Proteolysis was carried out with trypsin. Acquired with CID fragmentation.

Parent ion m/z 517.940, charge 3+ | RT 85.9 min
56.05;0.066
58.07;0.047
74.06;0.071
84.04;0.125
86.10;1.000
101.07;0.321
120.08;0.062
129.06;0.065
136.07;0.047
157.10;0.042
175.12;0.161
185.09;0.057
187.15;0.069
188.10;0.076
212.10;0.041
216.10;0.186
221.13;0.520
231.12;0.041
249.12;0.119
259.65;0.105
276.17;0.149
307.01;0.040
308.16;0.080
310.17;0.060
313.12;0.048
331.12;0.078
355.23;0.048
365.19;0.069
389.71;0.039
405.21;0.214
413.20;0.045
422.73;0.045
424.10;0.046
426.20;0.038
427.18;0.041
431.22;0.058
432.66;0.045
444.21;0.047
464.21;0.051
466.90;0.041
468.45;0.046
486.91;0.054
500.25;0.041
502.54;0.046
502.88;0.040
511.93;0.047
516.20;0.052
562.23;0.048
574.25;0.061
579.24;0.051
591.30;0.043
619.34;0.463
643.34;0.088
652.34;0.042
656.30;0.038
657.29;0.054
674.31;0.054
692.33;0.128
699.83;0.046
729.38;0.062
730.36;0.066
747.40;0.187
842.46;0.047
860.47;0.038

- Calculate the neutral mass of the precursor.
  From (m/z − 1.00728) × 3 we get 1550.798 Da.

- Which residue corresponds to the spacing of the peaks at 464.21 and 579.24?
  The gap amounts to 115.03; the matching residue is aspartate (D) at residue mass 115.03.

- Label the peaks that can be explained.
  175.12 (y1 +R) | 276.17 (y2 +T) | 405.21 (y3 +E) | 259.65 (y4++ +L) | 619.34 (y5 +T) | 310.17 (y5++) | 747.40 (y6 +Q) | 860.47 (y7 +L) | 652.34 (y11++) | 249.12 (b2 +TF) | 464.21 (b4 +NT) | 579.24 (b5 +D) | 692.33 (b6 +L) | 729.38 (y6-H2O) | 730.36 (y6-NH3) | 365.19 (y6-H2O++) | 842.46 (y7-H2O) | 643.34 (y11-H2O++) | 231.12 (b2-H2O) | 674.31 (b6-H2O) | 74.06 (a1) | 221.13 (a2) | 511.93 (parent-H2O+++) | 188.10 (internal-NT-CO) | 216.10 (internal-NT) | 331.12 (internal-NTD) | 355.23 (internal-LLQ) | 444.21 (internal-NTDL) | 84.04 (imm(E-H2O)) | 86.10 (imm(L/I)) | 101.07 (imm(Q)) | 120.08 (imm(F))

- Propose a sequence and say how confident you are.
  TFNTDLLQTLETR, probability 0.99

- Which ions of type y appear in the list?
  y1, y2, y3, y4, y5, y6, y7 and y11.

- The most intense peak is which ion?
  m/z 86.10 is imm(L/I): the immonium ion of leucine or isoleucine.

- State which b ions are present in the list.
  b2, b4, b5 and b6.

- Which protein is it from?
  succinate dehydrogenase (sdhA, I3R8D5), residues 531 to 543.